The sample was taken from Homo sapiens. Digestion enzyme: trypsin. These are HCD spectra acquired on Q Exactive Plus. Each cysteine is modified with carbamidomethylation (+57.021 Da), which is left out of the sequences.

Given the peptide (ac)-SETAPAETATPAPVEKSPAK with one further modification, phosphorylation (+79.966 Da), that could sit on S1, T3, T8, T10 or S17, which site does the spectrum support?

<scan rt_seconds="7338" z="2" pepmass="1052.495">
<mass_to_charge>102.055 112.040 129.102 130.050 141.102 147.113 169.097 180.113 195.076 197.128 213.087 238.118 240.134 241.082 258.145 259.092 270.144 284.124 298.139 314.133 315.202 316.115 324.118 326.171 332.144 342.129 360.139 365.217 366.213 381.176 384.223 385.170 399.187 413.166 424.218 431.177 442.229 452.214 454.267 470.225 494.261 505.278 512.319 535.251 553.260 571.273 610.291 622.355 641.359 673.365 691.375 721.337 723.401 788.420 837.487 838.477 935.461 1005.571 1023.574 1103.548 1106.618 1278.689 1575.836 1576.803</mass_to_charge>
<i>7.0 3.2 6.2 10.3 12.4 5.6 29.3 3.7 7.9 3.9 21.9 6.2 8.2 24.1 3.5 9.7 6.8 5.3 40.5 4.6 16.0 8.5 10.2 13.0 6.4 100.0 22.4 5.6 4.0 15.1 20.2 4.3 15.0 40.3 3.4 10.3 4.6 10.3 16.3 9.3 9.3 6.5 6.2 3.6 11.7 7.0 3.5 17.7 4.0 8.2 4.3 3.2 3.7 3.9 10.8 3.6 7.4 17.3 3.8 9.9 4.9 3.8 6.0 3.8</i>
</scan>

Assigned site S17: (ac)-SETAPAETATPAPVEKS(ph)PAK. A modification at S17 accounts for y5 at 610.291, y8 at 935.461 and y10 at 1103.548, whereas one at T10 does not. When tested against y5 at 610.291, y8 at 935.461 and y10 at 1103.548, the placement at S17 holds and the placement at T8 does not. b3 at 360.139, b4 at 431.177 and y10 at 1103.548 will fit S17 but will not fit T3.

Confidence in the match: 99%
Matched peaks: b3-18 342.129; internal PAE 298.139; b4-18 413.166; internal AP 169.097; b2-18 241.082; b3 360.139; y4-98 384.223; internal PAPVEK 622.355; y10-98 1005.571; internal PVEK 454.267; y3 315.202; internal ETAP 399.187; internal PVE 326.171; internal AP-28 141.102; y8-98 837.487; b1 130.050; b4 431.177; y10 1103.548; b2 259.092; internal PAETA 470.225; internal PAPVE 494.261; internal APA 240.134; y8 935.461; a1 102.055; internal PAETAT 571.273; internal TAP 270.144; a3 332.144; y1-18 129.102; y5-98 512.319; y16-98 1575.836; internal PAPV 365.217; y1 147.113; y11-98 1106.618; y6-98 641.359; internal PV 197.128; y16-98^2 788.420; y5 610.291; internal EK 258.145